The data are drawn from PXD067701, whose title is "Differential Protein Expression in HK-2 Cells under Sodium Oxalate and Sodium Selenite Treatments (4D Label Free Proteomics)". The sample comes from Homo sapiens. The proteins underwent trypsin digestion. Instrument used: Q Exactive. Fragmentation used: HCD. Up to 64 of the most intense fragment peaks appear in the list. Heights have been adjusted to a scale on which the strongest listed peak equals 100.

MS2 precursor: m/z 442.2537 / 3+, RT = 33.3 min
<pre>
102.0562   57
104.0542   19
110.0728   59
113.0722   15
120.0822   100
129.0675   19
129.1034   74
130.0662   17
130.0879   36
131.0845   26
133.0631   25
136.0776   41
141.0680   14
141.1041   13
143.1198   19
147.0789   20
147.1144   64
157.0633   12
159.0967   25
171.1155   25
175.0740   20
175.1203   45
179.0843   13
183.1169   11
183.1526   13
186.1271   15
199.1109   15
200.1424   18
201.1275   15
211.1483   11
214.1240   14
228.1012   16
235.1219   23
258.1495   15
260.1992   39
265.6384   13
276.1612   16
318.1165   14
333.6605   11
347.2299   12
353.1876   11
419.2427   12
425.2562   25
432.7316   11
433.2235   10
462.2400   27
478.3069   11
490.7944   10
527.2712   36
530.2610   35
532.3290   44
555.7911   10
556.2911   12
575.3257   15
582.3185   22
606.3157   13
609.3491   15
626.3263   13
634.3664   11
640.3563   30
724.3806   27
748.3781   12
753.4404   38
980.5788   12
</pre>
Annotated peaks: 175.1203 (y1 +R) | 276.1612 (y2 +T) | 527.2712 (y5 +GHG) | 640.3563 (y6 +L) | 753.4404 (y7 +L) | 980.5788 (y9 +NI) | 490.7944 (y9²⁺) | 175.0740 (b2 +SS) | 425.2562 (y8-NH3²⁺) | 157.0633 (b2-H2O) | 228.1012 (b3-H2O) | 147.0789 (a2) | 110.0728 (H immonium)
Call: SSAVNILLGHGTR [0.99]
Formula: C56H97N19O18
Calculated mass: 1323.7259 Da
Backbone bonds with an ion: 7 of 12
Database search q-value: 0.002
Protein: NPC intracellular cholesterol transporter 1 (NPC1, O15118)
Protein positions: 1020-1032